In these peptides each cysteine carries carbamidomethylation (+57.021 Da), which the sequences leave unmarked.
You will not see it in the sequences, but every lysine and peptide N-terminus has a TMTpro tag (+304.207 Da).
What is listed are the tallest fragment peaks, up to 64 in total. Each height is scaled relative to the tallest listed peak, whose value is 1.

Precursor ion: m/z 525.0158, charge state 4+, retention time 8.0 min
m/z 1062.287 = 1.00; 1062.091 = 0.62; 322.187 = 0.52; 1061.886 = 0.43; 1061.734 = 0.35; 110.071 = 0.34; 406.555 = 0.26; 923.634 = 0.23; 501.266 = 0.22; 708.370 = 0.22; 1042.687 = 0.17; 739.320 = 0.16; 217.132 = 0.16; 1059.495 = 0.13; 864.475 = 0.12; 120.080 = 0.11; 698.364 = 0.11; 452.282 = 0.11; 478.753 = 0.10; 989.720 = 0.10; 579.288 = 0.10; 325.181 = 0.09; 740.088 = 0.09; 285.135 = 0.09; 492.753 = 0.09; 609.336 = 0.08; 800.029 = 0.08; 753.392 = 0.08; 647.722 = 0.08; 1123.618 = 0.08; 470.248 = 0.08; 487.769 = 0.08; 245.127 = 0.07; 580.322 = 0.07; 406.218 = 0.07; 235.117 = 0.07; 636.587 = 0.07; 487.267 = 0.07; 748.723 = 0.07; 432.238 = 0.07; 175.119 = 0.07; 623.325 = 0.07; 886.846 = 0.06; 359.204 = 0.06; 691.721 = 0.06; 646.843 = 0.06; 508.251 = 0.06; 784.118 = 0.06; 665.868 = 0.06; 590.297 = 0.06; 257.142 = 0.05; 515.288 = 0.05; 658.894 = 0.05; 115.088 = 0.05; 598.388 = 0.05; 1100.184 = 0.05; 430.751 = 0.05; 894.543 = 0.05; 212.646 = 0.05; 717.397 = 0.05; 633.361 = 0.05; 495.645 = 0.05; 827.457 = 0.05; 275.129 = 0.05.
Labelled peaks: {"110.07": "immonium H", "120.08": "immonium F", "175.12": "y1", "322.19": "y2", "359.20": "b3++", "452.28": "b1", "492.75": "b5-NH3++", "501.27": "b5++", "508.25": "y4", "579.29": "y5", "623.33": "b7++", "717.40": "b3", "739.32": "y6", "864.48": "b4"}
Top hit: FHQFHPFLCAADFR
Confidence: high, 99%
Elemental formula: C93[13C]7H138N24[15N]2O22S
Calculated mass: 2096.0375 Da
Error: -1.6 ppm
Intensity explained: 25%
Bond coverage: 10 of 13
Species: Homo sapiens
Measured neutral mass: 2096.034 Da

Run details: Organism(s): Homo sapiens. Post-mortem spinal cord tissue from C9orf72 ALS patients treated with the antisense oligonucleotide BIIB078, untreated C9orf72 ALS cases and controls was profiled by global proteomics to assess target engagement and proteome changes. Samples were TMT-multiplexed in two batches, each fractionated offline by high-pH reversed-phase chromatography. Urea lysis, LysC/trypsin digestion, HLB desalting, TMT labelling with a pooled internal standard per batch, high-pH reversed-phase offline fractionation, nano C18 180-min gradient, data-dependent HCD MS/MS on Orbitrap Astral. Sample conditions: run type: fraction series; material: spinal cord tissue; extract: high-pH reversed-phase peptide fraction; fraction: 25. Proteins were proteolysed with trypsin. Instrument and fragmentation method: Orbitrap Astral, HCD.